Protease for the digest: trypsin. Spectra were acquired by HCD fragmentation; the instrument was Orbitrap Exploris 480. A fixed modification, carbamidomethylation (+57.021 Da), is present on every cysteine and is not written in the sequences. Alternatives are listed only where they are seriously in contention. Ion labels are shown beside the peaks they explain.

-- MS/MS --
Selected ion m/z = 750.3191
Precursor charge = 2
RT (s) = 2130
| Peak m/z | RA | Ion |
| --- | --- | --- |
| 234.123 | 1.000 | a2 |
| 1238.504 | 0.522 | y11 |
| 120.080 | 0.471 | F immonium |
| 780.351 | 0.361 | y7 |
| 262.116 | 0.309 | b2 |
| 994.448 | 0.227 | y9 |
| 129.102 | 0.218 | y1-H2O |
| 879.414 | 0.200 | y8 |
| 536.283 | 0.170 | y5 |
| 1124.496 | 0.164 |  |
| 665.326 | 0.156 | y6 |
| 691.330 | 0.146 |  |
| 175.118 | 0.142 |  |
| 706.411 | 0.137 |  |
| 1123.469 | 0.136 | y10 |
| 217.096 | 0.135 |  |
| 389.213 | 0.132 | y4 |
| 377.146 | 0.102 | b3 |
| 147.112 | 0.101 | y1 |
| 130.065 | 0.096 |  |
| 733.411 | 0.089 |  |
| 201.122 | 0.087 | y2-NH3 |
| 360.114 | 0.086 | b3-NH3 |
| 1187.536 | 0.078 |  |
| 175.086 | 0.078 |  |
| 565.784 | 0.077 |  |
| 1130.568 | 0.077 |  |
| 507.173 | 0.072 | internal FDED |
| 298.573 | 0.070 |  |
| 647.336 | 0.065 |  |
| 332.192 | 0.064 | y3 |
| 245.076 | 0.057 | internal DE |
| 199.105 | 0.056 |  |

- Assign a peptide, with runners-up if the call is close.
  #1 NFDEDVDEFGNAK [0.99]

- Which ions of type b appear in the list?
  b2 and b3.

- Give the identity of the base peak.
  What appears at m/z 234.123 is a2, namely the first 2 residues (NF), charge 1+, minus CO.

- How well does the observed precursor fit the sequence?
  Taking 750.3179 as the calculated m/z, the error equals +1.6 ppm.